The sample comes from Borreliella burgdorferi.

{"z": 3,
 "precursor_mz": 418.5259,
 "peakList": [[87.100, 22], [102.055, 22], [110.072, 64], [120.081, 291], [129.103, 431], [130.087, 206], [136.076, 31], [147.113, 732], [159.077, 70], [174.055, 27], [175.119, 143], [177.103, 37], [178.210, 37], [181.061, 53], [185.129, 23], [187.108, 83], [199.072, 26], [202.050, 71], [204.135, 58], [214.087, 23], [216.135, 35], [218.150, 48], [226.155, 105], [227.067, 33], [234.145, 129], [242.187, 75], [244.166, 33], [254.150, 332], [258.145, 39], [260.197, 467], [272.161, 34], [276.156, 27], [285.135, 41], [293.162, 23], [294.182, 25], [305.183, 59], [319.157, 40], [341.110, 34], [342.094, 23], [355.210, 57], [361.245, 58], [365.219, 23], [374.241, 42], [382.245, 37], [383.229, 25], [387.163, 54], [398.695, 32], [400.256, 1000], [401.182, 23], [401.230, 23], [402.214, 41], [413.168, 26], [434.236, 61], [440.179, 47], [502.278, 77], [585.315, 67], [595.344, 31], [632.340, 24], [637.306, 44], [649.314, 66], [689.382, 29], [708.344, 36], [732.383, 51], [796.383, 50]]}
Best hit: QDDVFM(ox)FHAK (99%)
Modifications: oxidation on M6
Formula: C56H80N14O17S
Calculated monoisotopic mass: 1252.5547 Da
Error: +1.0 ppm
Share of listed intensity explained: 38%
Bonds covered: 6 of 9
Neutral mass: 1252.556 Da
Order not shown by the fragments: Q1-V4
Peak identities:
ion	m/z
Imm-H	110.072
Imm-F	120.081
y1-H2O	129.103
y1-NH3	130.087
y1	147.113
y2	218.150
b2-NH3	227.067
b3-H2O	341.110
b3-NH3	342.094
y3	355.210
y6++	398.695
b4-H2O	440.179
y4	502.278
y5-CH4SO	585.315
y5	649.314
y6-CH4SO	732.383
y6	796.383